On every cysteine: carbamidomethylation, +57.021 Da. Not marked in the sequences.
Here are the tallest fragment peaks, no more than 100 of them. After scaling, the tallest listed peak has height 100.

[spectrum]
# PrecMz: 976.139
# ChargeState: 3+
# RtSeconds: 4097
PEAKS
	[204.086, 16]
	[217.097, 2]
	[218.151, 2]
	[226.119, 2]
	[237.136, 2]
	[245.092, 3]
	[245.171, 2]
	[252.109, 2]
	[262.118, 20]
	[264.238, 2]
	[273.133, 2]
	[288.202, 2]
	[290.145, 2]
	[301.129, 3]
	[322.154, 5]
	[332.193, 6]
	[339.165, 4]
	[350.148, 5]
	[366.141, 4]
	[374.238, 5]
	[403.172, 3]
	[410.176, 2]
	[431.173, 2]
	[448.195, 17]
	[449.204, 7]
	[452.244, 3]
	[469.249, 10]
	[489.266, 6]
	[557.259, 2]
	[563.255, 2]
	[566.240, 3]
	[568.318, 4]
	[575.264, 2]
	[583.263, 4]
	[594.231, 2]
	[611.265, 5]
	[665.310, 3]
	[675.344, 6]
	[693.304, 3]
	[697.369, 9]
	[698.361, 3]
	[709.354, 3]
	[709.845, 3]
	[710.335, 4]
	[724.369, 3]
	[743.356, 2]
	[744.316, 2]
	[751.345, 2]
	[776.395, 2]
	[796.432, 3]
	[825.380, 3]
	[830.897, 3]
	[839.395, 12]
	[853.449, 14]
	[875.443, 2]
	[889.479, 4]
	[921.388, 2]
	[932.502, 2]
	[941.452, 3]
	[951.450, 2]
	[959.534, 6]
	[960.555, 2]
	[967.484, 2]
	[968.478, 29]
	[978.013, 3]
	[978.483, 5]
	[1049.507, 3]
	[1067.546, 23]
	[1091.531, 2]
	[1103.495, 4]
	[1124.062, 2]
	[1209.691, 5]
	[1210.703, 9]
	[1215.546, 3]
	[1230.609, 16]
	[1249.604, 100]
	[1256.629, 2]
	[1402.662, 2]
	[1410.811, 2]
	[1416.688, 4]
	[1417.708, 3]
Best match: VDVSHEDPEVQFKWYVDGVEVHNAK (prob. 0.90)
Matched intensity: 25%
Bonds covered: 11 of 24
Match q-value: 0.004
Protein: Immunoglobulin heavy constant gamma 3 (IGHG3, P01860)
Position in protein: 194-218
Neutral mass: 2925.395 Da
Residues whose order the peaks leave open: V1-K13, A24-K25
Interpreted peaks: 968.478 = y9; 1067.546 = y10; 1230.609 = y11; 853.449 = y8; 469.249 = y4; 697.369 = y6; 332.193 = y3; 1416.688 = y12; 568.318 = y5; 796.432 = y7; 218.151 = y2; 951.450 = y9-NH3

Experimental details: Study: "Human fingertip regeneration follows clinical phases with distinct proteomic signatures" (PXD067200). This one is from Homo sapiens. Conditions of this sample: material: wound fluid; clinical group: fingertip amputation wound; treatment: silicone finger cap. Digestion of the proteins employed trypsin. Recorded on Q Exactive HF.